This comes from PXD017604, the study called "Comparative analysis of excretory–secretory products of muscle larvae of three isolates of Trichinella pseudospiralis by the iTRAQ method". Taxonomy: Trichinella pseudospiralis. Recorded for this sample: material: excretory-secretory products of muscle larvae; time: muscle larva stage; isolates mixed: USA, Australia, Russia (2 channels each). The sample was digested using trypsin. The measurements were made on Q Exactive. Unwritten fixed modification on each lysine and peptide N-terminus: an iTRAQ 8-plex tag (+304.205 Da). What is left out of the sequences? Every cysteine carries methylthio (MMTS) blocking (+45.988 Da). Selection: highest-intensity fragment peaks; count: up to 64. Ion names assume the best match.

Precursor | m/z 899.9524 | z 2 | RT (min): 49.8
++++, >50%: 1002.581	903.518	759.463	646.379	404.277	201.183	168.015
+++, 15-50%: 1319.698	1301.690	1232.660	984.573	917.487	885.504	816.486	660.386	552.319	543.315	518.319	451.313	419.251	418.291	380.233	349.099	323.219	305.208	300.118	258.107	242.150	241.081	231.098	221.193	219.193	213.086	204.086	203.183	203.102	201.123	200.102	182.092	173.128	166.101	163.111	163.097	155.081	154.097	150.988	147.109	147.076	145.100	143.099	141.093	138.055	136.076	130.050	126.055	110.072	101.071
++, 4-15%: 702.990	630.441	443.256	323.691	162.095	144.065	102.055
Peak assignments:
m/z 101.071: imm. Q
m/z 102.055: imm. E
m/z 168.015: y1+
m/z 349.099: y3-H2O+
m/z 404.277: b1+
m/z 518.319: b2+
m/z 646.379: b3+
m/z 759.463: b4+
m/z 816.486: b5+
m/z 885.504: b6-H2O+
m/z 903.518: b6+
m/z 984.573: b7-H2O+
m/z 1002.581: b7+
m/z 1232.660: b9+
m/z 1301.690: b10-H2O+
m/z 1319.698: b10+
Proposed peptides:
1. VNQIGSVTESIQAC, confident
PTMs: only the fixed ones
Elemental formula: C67[13C]7H127N20[15N]O26S2
Theoretical neutral mass: 1797.8908 Da
Precursor mass error: -0.3 ppm
Matched intensity: 39%
Backbone bonds with an ion: 10 of 13
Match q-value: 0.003
Source protein: Enolase (enol-1, A0A0V1F7F2)
Residues: 369-382
Species: Trichinella pseudospiralis
Precursor neutral mass: 1797.890 Da
Specificity: one end was not made by the enzyme
Order taken from the database: T8-E9, I11-A13